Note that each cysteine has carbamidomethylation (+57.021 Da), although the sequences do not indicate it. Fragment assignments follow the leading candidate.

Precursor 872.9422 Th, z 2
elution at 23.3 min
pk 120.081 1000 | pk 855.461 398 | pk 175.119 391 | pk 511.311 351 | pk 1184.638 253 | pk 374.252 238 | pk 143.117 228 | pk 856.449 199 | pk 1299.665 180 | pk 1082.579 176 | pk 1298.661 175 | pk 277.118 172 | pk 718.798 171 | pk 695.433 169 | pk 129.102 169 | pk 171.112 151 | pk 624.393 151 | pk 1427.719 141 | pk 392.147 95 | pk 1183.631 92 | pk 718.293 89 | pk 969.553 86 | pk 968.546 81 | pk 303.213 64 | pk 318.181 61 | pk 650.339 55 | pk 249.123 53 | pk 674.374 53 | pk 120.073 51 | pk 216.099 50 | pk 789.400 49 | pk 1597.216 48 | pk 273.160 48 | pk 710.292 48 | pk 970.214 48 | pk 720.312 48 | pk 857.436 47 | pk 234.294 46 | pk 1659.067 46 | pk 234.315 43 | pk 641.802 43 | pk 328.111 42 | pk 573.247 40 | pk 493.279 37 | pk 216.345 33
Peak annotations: {"175.119": "y1 +R", "303.213": "y2 +K", "374.252": "y3 +A", "511.311": "y4 +H", "624.393": "y5 +I", "695.433": "y6 +A", "855.461": "y7 +C", "968.546": "y8 +L", "1082.579": "y9 +N", "1183.631": "y10 +T", "1298.661": "y11 +D", "1427.719": "y12 +E", "171.112": "b2 +GL", "318.181": "b3 +F", "143.117": "a2", "216.099": "internal TN", "249.123": "internal FE-CO", "277.118": "internal FE", "392.147": "internal FED", "120.081": "imm(F)", "969.553": "y8 M+1", "1299.665": "y11 M+1"}
Call: GLFEDTNLCAIHAKR
Reliability: 99%
Close rivals: none close
PTMs: only the fixed ones
Chemical formula: C75H121N23O23S
Precursor mass error: -1.6 ppm
Explained intensity: 73%
Bonds covered: 13 of 14
Observed mass: 1743.870 Da
Order not fixed by the main ion series: G1-L2

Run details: The origin of the sample is Homo sapiens. Fragmentation by HCD.